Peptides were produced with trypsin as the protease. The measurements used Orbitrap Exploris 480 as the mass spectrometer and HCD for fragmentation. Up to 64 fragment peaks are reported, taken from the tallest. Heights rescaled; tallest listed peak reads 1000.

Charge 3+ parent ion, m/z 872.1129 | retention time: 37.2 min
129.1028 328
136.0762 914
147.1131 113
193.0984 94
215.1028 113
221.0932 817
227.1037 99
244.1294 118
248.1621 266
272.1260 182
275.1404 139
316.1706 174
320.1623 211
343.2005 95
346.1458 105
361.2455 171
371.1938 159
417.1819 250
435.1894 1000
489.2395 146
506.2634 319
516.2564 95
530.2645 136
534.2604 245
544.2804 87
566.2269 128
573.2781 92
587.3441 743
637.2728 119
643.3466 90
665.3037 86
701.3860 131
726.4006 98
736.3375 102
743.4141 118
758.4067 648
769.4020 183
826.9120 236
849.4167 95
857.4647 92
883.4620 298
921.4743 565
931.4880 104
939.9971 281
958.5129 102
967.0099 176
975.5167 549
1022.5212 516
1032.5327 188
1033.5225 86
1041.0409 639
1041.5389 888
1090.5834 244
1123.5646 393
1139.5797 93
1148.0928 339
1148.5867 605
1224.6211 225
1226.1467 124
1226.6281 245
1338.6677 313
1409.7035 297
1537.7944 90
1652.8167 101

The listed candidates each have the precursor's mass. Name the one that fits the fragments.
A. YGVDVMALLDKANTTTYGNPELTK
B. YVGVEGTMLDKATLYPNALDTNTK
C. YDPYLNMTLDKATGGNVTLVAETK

A. Matched b and y ions: 30 for A, 5 for B and 3 for C.

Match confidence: 0.99
What each peak is: 129.1028 y1-H2O | 136.0762 imm. Y | 147.1131 y1 | 193.0984 a2 | 215.1028 internal-VD | 221.0932 b2 | 227.1037 internal-PE | 244.1294 internal-DK | 248.1621 y2 | 272.1260 internal-GVD | 316.1706 internal-MAL | 320.1623 b3 | 346.1458 internal-DVM | 361.2455 y3 | 371.1938 y7-NH3++ | 417.1819 b4-H2O | 435.1894 b4 | 506.2634 a5 | 516.2564 b5-H2O | 534.2604 b5 | 587.3441 y5 | 665.3037 b6 | 701.3860 y6 | 736.3375 b7 | 758.4067 y7 | 769.4020 y14++ | 826.9120 y15++ | 849.4167 b8 | 883.4620 y16++ | 921.4743 y8 | 931.4880 y17-NH3++ | 939.9971 y17++ | 967.0099 y18-NH3++ | 975.5167 y18++ | 1022.5212 y9 | 1032.5327 y19-NH3++ | 1041.0409 y19++ | 1041.5389 y19++ M+1 | 1090.5834 y20++ | 1123.5646 y10 | 1139.5797 y21-NH3++ | 1148.0928 y21++ | 1148.5867 y21++ M+1 | 1224.6211 y11 | 1226.1467 y23++ | 1338.6677 y12 | 1409.7035 y13 | 1537.7944 y14 | 1652.8167 y15